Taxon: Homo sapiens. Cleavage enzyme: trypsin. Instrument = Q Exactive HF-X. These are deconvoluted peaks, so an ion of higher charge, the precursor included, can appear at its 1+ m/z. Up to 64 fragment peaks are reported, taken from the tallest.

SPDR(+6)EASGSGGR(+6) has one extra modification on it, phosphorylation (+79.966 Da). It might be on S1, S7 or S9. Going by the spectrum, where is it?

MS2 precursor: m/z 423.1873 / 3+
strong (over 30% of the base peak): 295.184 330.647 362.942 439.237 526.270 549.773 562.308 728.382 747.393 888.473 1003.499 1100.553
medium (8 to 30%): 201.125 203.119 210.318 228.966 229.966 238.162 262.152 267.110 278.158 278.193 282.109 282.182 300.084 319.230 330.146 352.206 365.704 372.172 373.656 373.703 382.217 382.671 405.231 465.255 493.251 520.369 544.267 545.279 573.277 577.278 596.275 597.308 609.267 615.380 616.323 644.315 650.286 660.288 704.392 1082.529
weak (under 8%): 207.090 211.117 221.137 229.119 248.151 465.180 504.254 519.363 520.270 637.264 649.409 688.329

The ions y6 at 526.270, y10 at 1003.499 and y11 at 1100.553 fit S1 and not S7. y5 at 439.237, y10 at 1003.499 and y11 at 1100.553 can be matched with the modification on S1, but not with it on S9. It is on S1, making the peptide S(ph)PDR(+6)EASGSGGR(+6).

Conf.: 99%
Ions assigned:
211.12  y5-H2O^2
221.14  y2-NH3
238.16  y2
278.16  y3-NH3
282.11  b3-H3PO4
295.18  y3
382.22  y4
439.24  y5
493.25  y10-H2O^2
504.25  PDR(+6)E internal
526.27  y6
573.28  b5-H3PO4
597.31  y7
644.32  b6-H3PO4
888.47  y9
1003.50  y10
1100.55  y11